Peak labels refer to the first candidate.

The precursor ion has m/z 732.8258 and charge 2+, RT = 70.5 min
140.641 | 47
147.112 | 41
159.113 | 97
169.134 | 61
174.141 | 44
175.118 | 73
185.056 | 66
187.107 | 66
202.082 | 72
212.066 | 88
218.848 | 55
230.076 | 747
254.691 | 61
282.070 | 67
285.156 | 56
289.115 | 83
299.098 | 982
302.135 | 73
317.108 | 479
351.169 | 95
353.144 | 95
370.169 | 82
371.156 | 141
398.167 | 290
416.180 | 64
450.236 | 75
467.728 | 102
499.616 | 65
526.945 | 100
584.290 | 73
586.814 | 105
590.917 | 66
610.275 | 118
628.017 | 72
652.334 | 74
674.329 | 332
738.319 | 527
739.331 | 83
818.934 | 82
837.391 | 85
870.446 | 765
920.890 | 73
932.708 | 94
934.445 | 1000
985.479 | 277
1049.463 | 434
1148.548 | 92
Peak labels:
147.112: y1
351.169: y3
450.236: y4
610.275: y5
738.319: y7
837.391: y8
934.445: y9
467.728: y9++
1049.463: y10
1148.548: y11
230.076: b2
317.108: b3
416.180: b4
674.329: y7-CH4SO
870.446: y9-CH4SO
985.479: y10-CH4SO
212.066: b2-H2O
299.098: b3-H2O
398.167: b4-H2O
202.082: a2
289.115: a3
159.113: internal SV-CO
187.107: internal SV
302.135: internal SVD
Rank 1: DNSVDPVGAC(+57.02)VGM(+15.99)K
Confidence: secure, 99%
Competing matches: nothing close
Elemental formula: C58H97N17O23S2
Monoisotopic mass: 1463.6385 Da
Precursor mass error: -1.0 ppm
Explained intensity: 80%
Bond coverage: 10 of 13
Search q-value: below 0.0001
Source protein: Transcription termination/antitermination protein NusA (nusA, A0A150WBV4)
Protein positions: 247-260
Neutral mass: 1463.637 Da

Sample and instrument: Sample conditions: organism: Bdellovibrio bacteriovorus; material: cells; extract: whole cell extract; method: Q Exactive, HCD, 120 min gradient. The peptides result from digestion with trypsin. The peptide ions were fragmented by HCD.